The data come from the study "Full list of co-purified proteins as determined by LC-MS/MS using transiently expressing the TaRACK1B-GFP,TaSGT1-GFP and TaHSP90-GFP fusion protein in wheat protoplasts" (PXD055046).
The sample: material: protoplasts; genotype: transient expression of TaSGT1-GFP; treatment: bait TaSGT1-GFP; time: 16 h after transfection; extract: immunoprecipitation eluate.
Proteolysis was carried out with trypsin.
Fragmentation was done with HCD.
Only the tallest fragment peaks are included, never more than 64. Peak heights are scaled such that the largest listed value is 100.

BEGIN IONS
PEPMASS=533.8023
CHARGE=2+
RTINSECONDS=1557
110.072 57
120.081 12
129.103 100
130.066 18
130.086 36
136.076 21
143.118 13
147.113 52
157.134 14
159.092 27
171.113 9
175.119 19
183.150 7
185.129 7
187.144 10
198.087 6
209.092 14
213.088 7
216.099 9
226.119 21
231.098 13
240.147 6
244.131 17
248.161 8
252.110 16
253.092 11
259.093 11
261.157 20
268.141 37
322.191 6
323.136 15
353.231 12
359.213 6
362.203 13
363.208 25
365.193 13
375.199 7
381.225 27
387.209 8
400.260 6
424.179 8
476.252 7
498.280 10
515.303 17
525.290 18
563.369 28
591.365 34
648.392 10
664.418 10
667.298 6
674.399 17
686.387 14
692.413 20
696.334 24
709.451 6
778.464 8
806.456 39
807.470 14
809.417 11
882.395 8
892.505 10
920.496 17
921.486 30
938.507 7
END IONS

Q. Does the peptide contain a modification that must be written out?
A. Yes. Mods: cyclisation to pyroglutamate on the N-terminus.

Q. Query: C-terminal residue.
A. Lysine, K.

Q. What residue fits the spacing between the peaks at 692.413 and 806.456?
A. Spacing 114.043 -> asparagine (N), residue mass 114.043.

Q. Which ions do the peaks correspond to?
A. 129.103 = y1-H2O, 130.086 = y1-NH3, 147.113 = y1, 240.147 = a2, 244.131 = y2-NH3, 261.157 = y2, 268.141 = b2, 353.231 = a3, 375.199 = y3, 381.225 = b3, 476.252 = y4, 525.290 = precursor-NH3^2, 563.369 = a5, 591.365 = b5, 664.418 = a6, 674.399 = b6-H2O, 686.387 = y6, 692.413 = b6, 778.464 = a7, 806.456 = b7, 892.505 = a8, 920.496 = b8

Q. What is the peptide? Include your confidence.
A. [Gln->pyro-Glu]-QRIPLTNNK 99%

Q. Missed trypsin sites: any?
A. 1 found, after R2.

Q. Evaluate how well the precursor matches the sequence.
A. m/z (calc) = 533.8038; error = -2.9 ppm.

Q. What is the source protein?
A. Uncharacterized protein (LOC123105504, W5FEV1), residues 161 to 169 (shared; other genes: 4).

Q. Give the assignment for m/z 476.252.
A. At m/z 476.252: y4, corresponding to the last 4 residues (TNNK), charge 1+.